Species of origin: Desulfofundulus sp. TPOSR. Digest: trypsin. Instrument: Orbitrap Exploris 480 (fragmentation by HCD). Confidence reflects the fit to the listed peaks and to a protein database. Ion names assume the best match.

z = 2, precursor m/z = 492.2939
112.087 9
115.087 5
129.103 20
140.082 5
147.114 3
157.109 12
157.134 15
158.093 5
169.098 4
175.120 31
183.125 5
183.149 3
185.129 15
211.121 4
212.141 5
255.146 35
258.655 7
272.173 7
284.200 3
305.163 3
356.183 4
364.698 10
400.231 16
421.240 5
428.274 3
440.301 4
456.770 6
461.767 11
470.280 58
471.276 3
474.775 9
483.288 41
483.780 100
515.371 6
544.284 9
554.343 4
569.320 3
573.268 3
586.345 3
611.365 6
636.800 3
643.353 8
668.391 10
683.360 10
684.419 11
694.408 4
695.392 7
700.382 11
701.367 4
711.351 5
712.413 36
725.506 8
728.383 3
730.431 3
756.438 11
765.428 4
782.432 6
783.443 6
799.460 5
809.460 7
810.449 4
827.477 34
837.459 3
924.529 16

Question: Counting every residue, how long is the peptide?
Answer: Residue count: 9.

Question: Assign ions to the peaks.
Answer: 112.09: Imm-R-NH3, 157.11: y1-H2O, 157.13: internal AL-CO, 158.09: y1-NH3, 175.12: y1, 185.13: internal AL, 211.12: b2-NH3, 212.14: b4-NH3 2+, 255.15: y2-NH3, 272.17: y2, 284.20: internal ALV, 440.30: b4, 483.29: precursor-H2O 2+, 483.78: precursor-NH3 2+, 544.28: y5, 554.34: b5, 611.37: b6, 643.35: y6, 684.42: a7, 694.41: b7-H2O, 695.39: b7-NH3, 712.41: b7, 756.44: y7, 809.46: b8, 810.45: y8-NH3, 827.48: y8

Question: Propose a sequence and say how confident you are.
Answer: {"RALVNGTPR": 0.99}

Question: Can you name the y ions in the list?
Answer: y1, y2, y5, y6, y7 and y8.